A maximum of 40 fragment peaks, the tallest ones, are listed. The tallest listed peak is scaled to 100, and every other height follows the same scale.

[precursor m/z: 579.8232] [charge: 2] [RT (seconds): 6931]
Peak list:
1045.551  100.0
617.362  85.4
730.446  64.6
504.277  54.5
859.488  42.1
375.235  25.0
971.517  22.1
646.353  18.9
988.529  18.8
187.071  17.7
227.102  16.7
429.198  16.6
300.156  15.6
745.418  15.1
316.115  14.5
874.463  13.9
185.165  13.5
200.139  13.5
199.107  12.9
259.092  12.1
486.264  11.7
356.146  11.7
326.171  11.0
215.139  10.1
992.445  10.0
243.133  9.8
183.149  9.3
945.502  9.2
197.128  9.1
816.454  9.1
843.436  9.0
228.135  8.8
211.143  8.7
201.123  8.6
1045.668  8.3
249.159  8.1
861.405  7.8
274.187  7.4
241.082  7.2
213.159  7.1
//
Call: LGEELLETVR
Certainty: firm
Modified residues: none
Theoretical neutral mass: 1157.6292 Da
Mass error: +2.3 ppm
Bonds covered: 8 of 9
Source protein: CBS domain-containing protein (CT1051, Q8KDJ9)
Position in protein: 68-77
Measured neutral mass: 1157.632 Da
Identified fragments:
187.071 → internal-GE
201.123 → internal-TV
215.139 → internal-EL-CO
241.082 → internal-EE-H2O
243.133 → internal-EL
259.092 → internal-EE
274.187 → y2
300.156 → b3
316.115 → internal-GEE
375.235 → y3
429.198 → b4
486.264 → y4-H2O
504.277 → y4
617.362 → y5
730.446 → y6
859.488 → y7
988.529 → y8
1045.551 → y9
Probably mixed in: WPEVTDVVGR (2+), giving y6 646.353, y7 745.418, y8 874.463, y9 971.517

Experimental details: The origin of the sample is Chlorobaculum tepidum TLS. Protease for the digest: trypsin. Fragmentation mode: HCD.